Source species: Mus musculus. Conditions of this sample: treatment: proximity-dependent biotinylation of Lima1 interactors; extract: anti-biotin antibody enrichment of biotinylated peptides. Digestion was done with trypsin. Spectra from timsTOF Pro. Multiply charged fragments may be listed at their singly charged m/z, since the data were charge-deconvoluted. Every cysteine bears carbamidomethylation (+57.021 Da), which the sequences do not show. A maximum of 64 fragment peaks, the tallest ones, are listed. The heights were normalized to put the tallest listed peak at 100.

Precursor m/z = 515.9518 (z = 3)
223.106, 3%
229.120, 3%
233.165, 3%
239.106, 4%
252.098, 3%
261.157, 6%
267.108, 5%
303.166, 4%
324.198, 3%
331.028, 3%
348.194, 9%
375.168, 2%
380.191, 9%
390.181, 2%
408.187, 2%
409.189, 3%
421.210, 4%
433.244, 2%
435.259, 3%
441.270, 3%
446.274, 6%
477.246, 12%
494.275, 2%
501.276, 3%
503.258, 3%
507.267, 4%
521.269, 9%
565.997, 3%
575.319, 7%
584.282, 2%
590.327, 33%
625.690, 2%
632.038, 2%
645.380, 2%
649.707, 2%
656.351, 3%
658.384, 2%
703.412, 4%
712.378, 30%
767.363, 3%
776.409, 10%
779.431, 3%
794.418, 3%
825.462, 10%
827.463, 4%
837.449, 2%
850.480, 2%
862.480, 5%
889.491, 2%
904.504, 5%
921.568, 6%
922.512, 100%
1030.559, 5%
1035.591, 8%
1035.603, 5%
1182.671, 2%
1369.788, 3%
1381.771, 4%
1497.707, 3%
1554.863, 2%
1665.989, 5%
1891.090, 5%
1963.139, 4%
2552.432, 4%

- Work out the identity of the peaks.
  a2 = 223.106 | int(HE) = 267.108 | int(SLF) = 348.194 | int(LHE) = 380.191 | y3 = 446.274 | int(PLHE) = 477.246 | y4 = 575.319 | int(PLHEL) = 590.327 | y5 = 712.378 | int(PLHELW) = 776.409 | y6 = 825.462 | y7-H2O = 904.504 | y7 = 922.512 | y8 = 1035.603 | y9 = 1182.671

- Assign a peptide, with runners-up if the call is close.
  YSLFLPLHELWK (prob. 0.99)

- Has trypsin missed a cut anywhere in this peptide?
  There are none.

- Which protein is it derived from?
  Ribonuclease P protein subunit p29 (Pop4, Q9CR08), residues 97 to 108.

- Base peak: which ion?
  At m/z 922.512: y7, corresponding to the last 7 residues (PLHELWK), charge 1+.